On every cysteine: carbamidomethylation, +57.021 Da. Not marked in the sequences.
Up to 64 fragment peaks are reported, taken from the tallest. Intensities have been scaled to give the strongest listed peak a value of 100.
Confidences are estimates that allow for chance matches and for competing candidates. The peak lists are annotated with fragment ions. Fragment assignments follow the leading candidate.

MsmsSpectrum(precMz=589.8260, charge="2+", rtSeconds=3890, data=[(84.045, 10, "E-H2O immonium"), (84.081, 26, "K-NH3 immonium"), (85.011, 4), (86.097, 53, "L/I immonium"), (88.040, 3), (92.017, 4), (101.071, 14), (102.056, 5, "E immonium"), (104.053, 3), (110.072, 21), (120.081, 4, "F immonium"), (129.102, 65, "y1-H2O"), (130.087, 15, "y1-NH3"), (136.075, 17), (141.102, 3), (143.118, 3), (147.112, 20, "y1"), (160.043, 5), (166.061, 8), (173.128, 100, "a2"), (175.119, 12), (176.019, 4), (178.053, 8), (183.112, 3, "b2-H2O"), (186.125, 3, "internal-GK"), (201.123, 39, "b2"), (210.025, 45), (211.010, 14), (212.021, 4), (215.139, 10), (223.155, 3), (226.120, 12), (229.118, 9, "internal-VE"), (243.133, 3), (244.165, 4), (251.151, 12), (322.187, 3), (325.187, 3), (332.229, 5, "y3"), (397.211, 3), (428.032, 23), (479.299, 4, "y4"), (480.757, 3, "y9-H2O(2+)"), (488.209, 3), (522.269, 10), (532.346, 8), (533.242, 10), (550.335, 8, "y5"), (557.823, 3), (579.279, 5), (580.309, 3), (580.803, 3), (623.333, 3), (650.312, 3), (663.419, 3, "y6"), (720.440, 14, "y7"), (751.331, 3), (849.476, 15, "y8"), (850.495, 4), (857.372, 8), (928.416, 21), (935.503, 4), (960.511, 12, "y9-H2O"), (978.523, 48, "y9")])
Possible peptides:
#1 TVEEGLAFGKK (99%)
PTMs: none; Precursor mass error: +2.7 ppm; Bond coverage: 8 of 10; Protein match: Protein penguin (peng, O61345); Protein positions: 463-473; Measured neutral mass: 1177.637 Da

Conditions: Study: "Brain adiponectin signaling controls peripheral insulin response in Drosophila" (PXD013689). organism=Drosophila melanogaster. The sample: material: whole larvae lysate; extract: anti-Myc immunoprecipitation. Peptides were generated by digestion with trypsin. Data acquired on Q Exactive.